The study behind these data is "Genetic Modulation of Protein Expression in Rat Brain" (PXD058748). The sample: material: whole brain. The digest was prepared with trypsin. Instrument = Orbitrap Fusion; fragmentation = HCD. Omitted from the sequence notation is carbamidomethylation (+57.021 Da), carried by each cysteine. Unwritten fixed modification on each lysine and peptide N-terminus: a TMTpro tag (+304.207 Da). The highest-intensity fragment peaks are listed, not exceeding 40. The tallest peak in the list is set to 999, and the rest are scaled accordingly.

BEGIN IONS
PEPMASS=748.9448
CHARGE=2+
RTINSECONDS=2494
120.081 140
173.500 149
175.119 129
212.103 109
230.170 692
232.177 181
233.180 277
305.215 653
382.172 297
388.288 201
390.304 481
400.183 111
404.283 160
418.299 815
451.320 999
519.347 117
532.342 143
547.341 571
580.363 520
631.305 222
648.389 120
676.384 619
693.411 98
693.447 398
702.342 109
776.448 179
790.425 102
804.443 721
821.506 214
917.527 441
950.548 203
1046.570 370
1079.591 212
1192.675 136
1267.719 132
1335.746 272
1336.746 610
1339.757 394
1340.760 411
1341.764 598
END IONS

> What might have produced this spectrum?
LEEQLEK
Reliability: very strong, 99%

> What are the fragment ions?
y1+ (451.320) | b1+ (418.299) | b4+ (804.443) | intact tag (305.215) | b3+ (676.384) | b2+ (547.341) | y2+ (580.363) | a1+ (390.304) | b5+ (917.527) | y3+ (693.447) | b6+ (1046.570) | y4+ (821.506) | y6+ (1079.591) | y5+ (950.548) | a4+ (776.448) | a3+ (648.389) | a2+ (519.347)

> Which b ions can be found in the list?
b1, b2, b3, b4, b5 and b6.

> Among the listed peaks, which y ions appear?
y1, y2, y3, y4, y5 and y6.